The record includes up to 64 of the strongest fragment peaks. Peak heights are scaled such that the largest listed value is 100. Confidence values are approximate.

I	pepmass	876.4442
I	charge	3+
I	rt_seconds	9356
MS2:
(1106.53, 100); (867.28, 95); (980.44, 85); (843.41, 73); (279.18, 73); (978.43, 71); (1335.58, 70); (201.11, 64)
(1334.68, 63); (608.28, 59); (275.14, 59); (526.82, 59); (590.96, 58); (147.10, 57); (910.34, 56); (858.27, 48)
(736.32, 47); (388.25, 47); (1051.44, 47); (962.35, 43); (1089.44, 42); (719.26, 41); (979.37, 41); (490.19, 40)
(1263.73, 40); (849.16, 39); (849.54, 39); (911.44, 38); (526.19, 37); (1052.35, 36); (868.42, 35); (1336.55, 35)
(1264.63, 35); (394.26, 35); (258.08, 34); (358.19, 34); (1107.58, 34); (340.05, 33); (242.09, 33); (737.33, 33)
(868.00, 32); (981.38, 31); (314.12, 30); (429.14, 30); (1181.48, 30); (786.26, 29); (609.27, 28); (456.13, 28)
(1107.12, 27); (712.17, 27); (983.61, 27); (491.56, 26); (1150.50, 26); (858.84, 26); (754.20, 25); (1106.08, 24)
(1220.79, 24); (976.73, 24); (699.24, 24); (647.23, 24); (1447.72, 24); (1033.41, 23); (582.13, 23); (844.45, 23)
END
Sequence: M[+15.9949]FVM[+15.9949]TGPALAEIDLQELQGYLQK (confidence 0.99)
Elemental formula: C117H187N27O37S2; Precursor error: +3.2 ppm; Intensity explained: 43%; Precursor neutral mass: 2626.311 Da; Order not shown by the fragments: M1-V3, M4-G6, P7-A8, D13-L14, G19-Y20
Fragment annotation: {"y1 +K": 147.10, "y2 +Q": 275.14, "y3 +L": 388.25, "y5 +GY": 608.28, "y6 +Q": 736.32, "y7 +L": 849.54, "y8 +E": 978.43, "y9 +Q": 1106.53, "y11 +DL": 1334.68, "y12 +I": 1447.72, "b3 +M[+15.9949]FV": 394.26, "b6 +M[+15.9949]TG": 699.24, "b8 +PA": 867.28, "b9 +L": 980.44, "b10 +A": 1051.44, "b11++ +E": 590.96, "b12++ +I": 647.23, "b9-H2O": 962.35, "b10-H2O": 1033.41, "y5 M+1": 609.27, "y8 M+1": 979.37, "b9 M+1": 981.38, "b10 M+1": 1052.35}

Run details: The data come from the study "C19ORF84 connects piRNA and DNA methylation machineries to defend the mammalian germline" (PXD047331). Sampled organism(s): Mus musculus. Enzymatic digestion was performed using trypsin. Spectra were acquired by HCD fragmentation; the instrument was Orbitrap Fusion Lumos. Fragment m/z values are accurate only to about 0.5.